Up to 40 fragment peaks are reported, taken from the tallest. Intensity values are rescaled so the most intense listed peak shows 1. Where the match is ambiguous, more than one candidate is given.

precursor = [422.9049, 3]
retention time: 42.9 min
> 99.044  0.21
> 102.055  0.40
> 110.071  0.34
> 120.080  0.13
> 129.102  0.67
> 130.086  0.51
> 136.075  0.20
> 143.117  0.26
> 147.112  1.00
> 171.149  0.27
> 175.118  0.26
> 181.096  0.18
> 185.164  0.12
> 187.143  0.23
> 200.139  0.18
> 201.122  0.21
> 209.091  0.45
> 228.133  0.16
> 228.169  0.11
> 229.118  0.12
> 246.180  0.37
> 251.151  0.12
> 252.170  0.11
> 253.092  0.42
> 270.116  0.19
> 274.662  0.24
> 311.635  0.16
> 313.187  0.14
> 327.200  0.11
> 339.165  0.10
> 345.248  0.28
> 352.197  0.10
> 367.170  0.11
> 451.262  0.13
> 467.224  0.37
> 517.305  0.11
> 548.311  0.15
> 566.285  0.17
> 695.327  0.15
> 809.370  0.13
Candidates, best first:
#1 TLHDVENIVVK, 0.99
Modifications: none
Formula: C56H95N15O18
Share of listed intensity explained: 52%
Organism: Nitrospira moscoviensis
Precursor neutral mass: 1265.693 Da
Peaks accounted for: 102.055 [imm E], 110.071 [imm H], 129.102 [y1-H2O], 130.086 [y1-NH3], 147.112 [y1], 187.143 [a2], 228.169 [y2-H2O], 246.180 [y2], 327.200 [int(NIV)], 339.165 [b6-H2O^2+], 345.248 [y3], 352.197 [b3], 467.224 [b4], 566.285 [b5], 695.327 [b6], 809.370 [b7]

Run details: Sample origin: Nitrospira moscoviensis. The sample: run type: fraction series; strain: M-1; genome: NZ_CP011801.1; material: cells; medium: NOB mineral salts medium with nitrite; setting: membrane bioreactor, steady state; extract: soluble protein fraction, high pH reversed-phase fractionated; fraction: high pH fraction 3. Digestion enzyme: trypsin. Instrument | Q Exactive.